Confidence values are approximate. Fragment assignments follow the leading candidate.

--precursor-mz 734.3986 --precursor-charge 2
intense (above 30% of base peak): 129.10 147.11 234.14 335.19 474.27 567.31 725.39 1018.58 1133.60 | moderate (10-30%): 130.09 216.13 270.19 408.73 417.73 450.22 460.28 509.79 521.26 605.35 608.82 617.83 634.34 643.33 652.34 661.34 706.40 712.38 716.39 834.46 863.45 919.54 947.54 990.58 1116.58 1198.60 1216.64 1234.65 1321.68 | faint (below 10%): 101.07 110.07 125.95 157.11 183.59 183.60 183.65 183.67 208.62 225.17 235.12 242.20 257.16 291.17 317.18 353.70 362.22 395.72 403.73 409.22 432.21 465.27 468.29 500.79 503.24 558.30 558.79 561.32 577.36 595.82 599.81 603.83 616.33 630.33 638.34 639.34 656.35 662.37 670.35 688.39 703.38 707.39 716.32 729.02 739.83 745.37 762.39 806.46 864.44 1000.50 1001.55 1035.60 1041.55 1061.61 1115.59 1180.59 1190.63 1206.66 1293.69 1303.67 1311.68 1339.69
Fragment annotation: 147.11 y1, 234.14 y2, 335.19 y3, 450.22 y4, 521.26 y5, 634.34 y6, 762.39 y7, 863.45 y8, 1000.50 y9, 1198.60 y11, 599.81 y11++, 1311.68 y12, 656.35 y12++, 270.19 b2, 468.29 b4, 605.35 b5, 706.40 b6, 353.70 b6++, 834.46 b7, 417.73 b7++, 947.54 b8, 474.27 b8++, 1018.58 b9, 509.79 b9++, 1133.60 b10, 567.31 b10++, 1234.65 b11, 617.83 b11++, 1321.68 b12, 661.34 b12++, 129.10 y1-H2O, 130.09 y1-NH3, 216.13 y2-H2O, 317.18 y3-H2O, 432.21 y4-H2O, 503.24 y5-H2O, 616.33 y6-H2O, 745.37 y7-NH3, 1180.59 y11-H2O, 688.39 b6-H2O, 408.73 b7-H2O++, 409.22 b7-NH3++, 465.27 b8-H2O++, 1001.55 b9-NH3, 500.79 b9-H2O++, 1115.59 b10-H2O, 1116.58 b10-NH3, 558.30 b10-H2O++, 558.79 b10-NH3++, 1216.64 b11-H2O, 608.82 b11-H2O++, 1303.67 b12-H2O, 652.34 b12-H2O++, 242.20 a2, 577.36 a5, 806.46 a7, 919.54 a8, 990.58 a9, 1206.66 a11, 1293.69 a12, 725.39 prec-H2O++, 101.07 imm. Q, 110.07 imm. H
Ranking:
* RLPTHTQLADTSK [99%]
Bond coverage: 11 of 12 | Measured neutral mass: 1466.783 Da | Order not fixed by the main ion series: P3-T4

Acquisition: Origin (species): Homo sapiens. Conditions of this sample: material: right atrium biopsy; clinical group: mitral valve regurgitation; fraction: 9. For digestion, trypsin was used. Recorded with HCD fragmentation (instrument: Q Exactive).